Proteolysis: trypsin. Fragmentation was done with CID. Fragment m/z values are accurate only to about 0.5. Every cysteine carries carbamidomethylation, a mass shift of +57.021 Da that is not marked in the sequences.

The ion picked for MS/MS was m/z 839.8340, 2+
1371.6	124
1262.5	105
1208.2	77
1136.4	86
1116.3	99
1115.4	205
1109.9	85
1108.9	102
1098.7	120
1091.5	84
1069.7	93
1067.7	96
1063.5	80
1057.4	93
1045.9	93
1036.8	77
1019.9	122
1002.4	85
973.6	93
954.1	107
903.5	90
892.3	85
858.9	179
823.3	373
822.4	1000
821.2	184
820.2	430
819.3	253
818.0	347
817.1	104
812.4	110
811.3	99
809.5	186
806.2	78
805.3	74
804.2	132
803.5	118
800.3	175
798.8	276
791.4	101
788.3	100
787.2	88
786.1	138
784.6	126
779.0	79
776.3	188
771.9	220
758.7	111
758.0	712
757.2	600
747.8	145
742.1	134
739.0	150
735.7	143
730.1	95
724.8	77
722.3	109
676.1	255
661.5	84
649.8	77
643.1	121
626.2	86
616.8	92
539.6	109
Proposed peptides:
* DDADFLVDAMDYAMS (80%)
* none of these (20%)
Marked peaks:
1371.6	124 b12
1262.5	105 y11
1208.2	77 unassigned
1136.4	86 unassigned
1116.3	99 y10 isotope
1115.4	205 y10
1109.9	85 unassigned
1108.9	102 unassigned
1098.7	120 unassigned
1091.5	84 unassigned
1069.7	93 unassigned
1067.7	96 unassigned
1063.5	80 unassigned
1057.4	93 unassigned
1045.9	93 unassigned
1036.8	77 unassigned
1019.9	122 unassigned
1002.4	85 y9
973.6	93 unassigned
954.1	107 unassigned
903.5	90 y8
892.3	85 unassigned
858.9	179 unassigned
823.3	373 unassigned
822.4	1000 unassigned
821.2	184 unassigned
820.2	430 unassigned
819.3	253 unassigned
818.0	347 unassigned
817.1	104 unassigned
812.4	110 unassigned
811.3	99 unassigned
809.5	186 unassigned
806.2	78 unassigned
805.3	74 unassigned
804.2	132 unassigned
803.5	118 unassigned
800.3	175 unassigned
798.8	276 unassigned
791.4	101 unassigned
788.3	100 y7
787.2	88 unassigned
786.1	138 unassigned
784.6	126 unassigned
779.0	79 unassigned
776.3	188 b7
771.9	220 unassigned
758.7	111 unassigned
758.0	712 unassigned
757.2	600 unassigned
747.8	145 unassigned
742.1	134 unassigned
739.0	150 unassigned
735.7	143 unassigned
730.1	95 unassigned
724.8	77 unassigned
722.3	109 unassigned
676.1	255 unassigned
661.5	84 unassigned
649.8	77 unassigned
643.1	121 unassigned
626.2	86 unassigned
616.8	92 unassigned
539.6	109 unassigned